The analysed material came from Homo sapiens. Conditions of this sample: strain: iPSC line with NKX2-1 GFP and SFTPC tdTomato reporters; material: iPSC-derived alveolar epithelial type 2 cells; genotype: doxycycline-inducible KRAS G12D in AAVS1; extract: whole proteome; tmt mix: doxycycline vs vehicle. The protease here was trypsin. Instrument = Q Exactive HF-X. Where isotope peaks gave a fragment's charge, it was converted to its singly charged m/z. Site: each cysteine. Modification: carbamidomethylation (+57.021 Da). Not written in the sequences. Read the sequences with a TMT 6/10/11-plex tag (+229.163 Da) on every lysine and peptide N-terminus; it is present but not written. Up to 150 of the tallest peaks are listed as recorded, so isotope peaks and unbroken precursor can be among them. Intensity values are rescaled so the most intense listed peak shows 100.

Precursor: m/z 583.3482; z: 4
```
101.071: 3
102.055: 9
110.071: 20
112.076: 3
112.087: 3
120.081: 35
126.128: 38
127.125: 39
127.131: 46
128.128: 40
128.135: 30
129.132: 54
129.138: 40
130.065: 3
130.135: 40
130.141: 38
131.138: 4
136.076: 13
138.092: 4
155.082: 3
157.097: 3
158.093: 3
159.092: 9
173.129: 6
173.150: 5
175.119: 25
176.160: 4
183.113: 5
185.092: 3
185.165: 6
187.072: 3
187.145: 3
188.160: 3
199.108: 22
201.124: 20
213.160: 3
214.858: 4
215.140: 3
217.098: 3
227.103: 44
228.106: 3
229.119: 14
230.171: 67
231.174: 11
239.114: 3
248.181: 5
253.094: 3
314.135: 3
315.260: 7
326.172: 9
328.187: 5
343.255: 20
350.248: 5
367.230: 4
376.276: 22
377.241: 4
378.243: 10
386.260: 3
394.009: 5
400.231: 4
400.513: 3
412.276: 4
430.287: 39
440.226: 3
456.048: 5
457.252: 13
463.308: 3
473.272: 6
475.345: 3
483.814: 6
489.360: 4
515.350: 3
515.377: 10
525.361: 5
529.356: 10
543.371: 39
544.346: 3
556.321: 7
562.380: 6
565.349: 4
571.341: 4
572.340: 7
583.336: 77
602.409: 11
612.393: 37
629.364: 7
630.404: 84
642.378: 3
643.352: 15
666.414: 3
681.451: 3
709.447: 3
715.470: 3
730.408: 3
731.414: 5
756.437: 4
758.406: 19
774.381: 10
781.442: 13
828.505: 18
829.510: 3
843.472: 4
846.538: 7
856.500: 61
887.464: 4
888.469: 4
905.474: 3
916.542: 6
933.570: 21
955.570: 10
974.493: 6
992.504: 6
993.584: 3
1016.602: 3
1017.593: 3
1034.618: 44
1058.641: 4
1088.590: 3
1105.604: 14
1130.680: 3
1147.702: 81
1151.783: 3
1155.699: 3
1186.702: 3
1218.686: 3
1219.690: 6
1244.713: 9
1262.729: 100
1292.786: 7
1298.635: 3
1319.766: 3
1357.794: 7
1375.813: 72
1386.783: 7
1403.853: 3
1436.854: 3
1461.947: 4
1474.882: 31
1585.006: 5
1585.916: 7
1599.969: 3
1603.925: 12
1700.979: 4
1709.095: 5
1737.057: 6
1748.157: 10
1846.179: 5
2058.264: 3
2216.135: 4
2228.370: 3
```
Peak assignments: Imm-E = 102.06; Imm-R-NH3 = 112.09; reporter = 126.13; reporter = 127.13; reporter = 127.13; reporter = 128.13; reporter = 128.14; reporter = 129.13; reporter = 129.14; reporter = 130.14; reporter = 130.14; reporter = 131.14; internal SP-CO = 157.10; y1-NH3 = 158.09; internal SL-CO = 173.13; y1 = 175.12; internal SL-H2O = 183.11; internal SP = 185.09; internal VL-CO = 185.17; internal LT-CO = 187.15; internal PE-CO = 199.11; internal SL = 201.12; internal VL = 213.16; internal LT = 215.14; internal PE = 227.10; internal PE iso1 = 228.11; internal EV = 229.12; whole tag = 230.17; whole tag iso1 = 231.17; internal SPE = 314.14; a1 = 315.26; internal PEV = 326.17; internal VLD = 328.19; b1 = 343.26; b2-H2O = 412.28; b2 = 430.29; y2-NH3 = 515.35; a3 = 515.38; b3-H2O = 525.36; b3 = 543.37; y8-H2O++ = 565.35; a4 = 602.41; b4-H2O = 612.39; b4 = 630.40; b5-H2O = 709.45; y4-NH3 = 715.47; a6 = 828.51; a6 iso1 = 829.51; y5 = 846.54; b6 = 856.50; y6-NH3 = 916.54; y6 = 933.57; b7 = 955.57; y7-H2O = 1016.60; y7-NH3 = 1017.59; y7 = 1034.62; y8-NH3 = 1130.68; y8 = 1147.70; y9-H2O = 1244.71; y9 = 1262.73; y10-H2O = 1357.79; y10 = 1375.81; y11 = 1474.88; y12-H2O = 1585.92; y12 = 1603.93; y13 = 1700.98
Proposed peptides:
  LSLSPEVLDLTSNSLKR | very high
Modified residues: only the fixed ones
Formula: C97[13C]8H182N24[15N]2O32
Precursor error: +0.6 ppm
Matched intensity: 71%
Source protein: Laminin subunit alpha-3 (LAMA3, Q16787)
Measured neutral mass: 2329.364 Da
Residues whose order the peaks leave open: N13-K16